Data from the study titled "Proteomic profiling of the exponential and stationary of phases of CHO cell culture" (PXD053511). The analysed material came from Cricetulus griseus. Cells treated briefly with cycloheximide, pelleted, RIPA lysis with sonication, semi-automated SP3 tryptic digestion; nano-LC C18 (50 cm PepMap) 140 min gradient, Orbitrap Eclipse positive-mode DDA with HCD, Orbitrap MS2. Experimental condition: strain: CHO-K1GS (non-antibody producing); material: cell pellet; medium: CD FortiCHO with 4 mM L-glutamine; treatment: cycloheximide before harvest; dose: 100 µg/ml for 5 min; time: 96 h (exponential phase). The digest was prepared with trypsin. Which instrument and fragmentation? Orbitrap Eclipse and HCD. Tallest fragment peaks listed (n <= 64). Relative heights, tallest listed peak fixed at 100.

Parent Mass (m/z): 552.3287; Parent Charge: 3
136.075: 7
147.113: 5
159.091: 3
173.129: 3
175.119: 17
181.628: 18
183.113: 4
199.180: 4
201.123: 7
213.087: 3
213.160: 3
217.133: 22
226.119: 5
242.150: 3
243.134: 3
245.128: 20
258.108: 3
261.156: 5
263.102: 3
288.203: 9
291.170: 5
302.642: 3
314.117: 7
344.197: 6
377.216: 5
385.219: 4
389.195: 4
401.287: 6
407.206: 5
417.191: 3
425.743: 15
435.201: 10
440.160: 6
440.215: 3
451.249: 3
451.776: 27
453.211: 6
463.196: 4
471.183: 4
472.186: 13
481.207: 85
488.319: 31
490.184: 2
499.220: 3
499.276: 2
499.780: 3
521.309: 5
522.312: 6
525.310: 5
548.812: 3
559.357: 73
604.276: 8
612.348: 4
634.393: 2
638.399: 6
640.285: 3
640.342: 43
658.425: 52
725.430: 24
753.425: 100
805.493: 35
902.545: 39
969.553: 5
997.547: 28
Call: DLRPSALPFVASLIR
Confidence: high
Modifications: none; Theoretical neutral mass: 1653.9566 Da; Precursor error: +4.6 ppm; Stretches of unproven order: D1-R3, P4-A6
Ion assignments:
mz,ion
175.119,y1
201.123,a2
217.133,internal PF-CO
245.128,internal PF
288.203,y2
344.197,internal PFV
377.216,b7++
385.219,b3
401.287,y3
425.743,b8++
451.776,y8++
488.319,y4
499.276,b9++
499.780,b9++ isotope
548.812,b10++
559.357,y5
612.348,a6
640.342,b6
658.425,y6
725.430,a7
753.425,b7
805.493,y7
902.545,y8
969.553,a9
997.547,b9